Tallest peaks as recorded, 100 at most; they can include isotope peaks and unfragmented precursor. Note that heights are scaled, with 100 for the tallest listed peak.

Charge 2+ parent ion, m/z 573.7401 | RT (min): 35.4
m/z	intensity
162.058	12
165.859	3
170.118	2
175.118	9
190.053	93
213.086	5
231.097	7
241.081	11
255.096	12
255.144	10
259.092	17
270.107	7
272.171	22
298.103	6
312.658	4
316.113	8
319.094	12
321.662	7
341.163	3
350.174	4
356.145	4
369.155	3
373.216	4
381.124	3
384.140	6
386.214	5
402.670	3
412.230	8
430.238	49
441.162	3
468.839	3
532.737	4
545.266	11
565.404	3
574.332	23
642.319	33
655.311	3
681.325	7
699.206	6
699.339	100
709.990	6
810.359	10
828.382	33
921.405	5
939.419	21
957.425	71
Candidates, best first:
* [+42.0106]-M[+15.9949]EEGPDGTPR 0.99
Monoisotopic mass: 1145.4659 Da | Mass error: -0.2 ppm | Explained intensity: 87% | Cleavages seen: 9 of 9 | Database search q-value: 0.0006 | Taxon: Chlamydomonas reinhardtii | Precursor neutral mass: 1145.466 Da | Order taken from the database: none
Peaks accounted for: 162.058 is a1, 175.118 is y1, 190.053 is b1, 213.086 is PD internal, 231.097 is EE-28 internal, 241.081 is EE-18 internal, 255.096 is b2-64, 255.144 is y2-17, 259.092 is EE internal, 270.107 is GPD internal, 272.171 is y2, 298.103 is EEG-18 internal, 312.658 is y6-18(2+), 316.113 is EEG internal, 319.094 is b2, 321.662 is y6(2+), 350.174 is y7(2+), 373.216 is y3, 384.140 is b3-64, 412.230 is y4-18, 430.238 is y4, 441.162 is b4-64, 545.266 is y5, 642.319 is y6, 681.325 is y7-18, 699.339 is y7, 828.382 is y8, 939.419 is y9-18, 957.425 is y9

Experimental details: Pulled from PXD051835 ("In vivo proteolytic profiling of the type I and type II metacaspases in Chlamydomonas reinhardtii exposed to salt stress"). Organism of origin: Chlamydomonas reinhardtii. The digest was prepared with trypsin. Instrument: Q Exactive HF.